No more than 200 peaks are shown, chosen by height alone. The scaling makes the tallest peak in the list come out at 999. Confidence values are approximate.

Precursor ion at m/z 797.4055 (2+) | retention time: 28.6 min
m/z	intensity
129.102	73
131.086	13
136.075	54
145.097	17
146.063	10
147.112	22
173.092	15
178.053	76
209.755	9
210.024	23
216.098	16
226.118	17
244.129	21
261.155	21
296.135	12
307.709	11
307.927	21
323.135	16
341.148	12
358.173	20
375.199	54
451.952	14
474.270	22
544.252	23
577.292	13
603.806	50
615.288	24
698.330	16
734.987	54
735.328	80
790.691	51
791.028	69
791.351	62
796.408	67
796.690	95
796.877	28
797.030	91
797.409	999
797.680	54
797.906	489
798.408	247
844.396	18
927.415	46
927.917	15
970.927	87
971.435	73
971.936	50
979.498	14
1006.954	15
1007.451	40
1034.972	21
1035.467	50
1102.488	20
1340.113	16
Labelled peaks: 147.112 is y1+, 261.155 is y2+, 375.199 is y3+, 474.270 is y4+, 173.092 is b2+, 544.252 is b5+, 615.288 is b6+, 844.396 is b8+, 1007.451 is b9+, 129.102 is y1-H2O+, 244.129 is y2-NH3+, 358.173 is y3-NH3+, 698.330 is b7-H2O+, 145.097 is a2+, 797.409 is precursor++, 296.135 is int. SHA, 136.075 is immonium Y, 797.906 is precursor++ isotope, 798.408 is precursor++ 2nd isotope
Sequence: TAFSHATQYLVNNK - near certain, 99%
Modifications: none | Molecular formula: C71H108N20O22 | Mass error: +1.1 ppm | Bond coverage: 9 of 13 | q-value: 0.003 | Source protein: Severin (sevA, P10733) | Organism: Dictyostelium discoideum | Order not fixed by the main ion series: T1-A2, F3-H5, T7-Q8

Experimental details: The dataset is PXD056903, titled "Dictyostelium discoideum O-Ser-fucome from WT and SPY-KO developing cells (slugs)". Organism: Dictyostelium discoideum. Recorded for this sample: strain: AX3; genotype: wild type; treatment: immunoprecipitation with anti-O-Ser-fucose antibody; extract: anti-FOS immunoprecipitate. Enzyme: trypsin. The measurements used Q Exactive Plus as the mass spectrometer and HCD for fragmentation.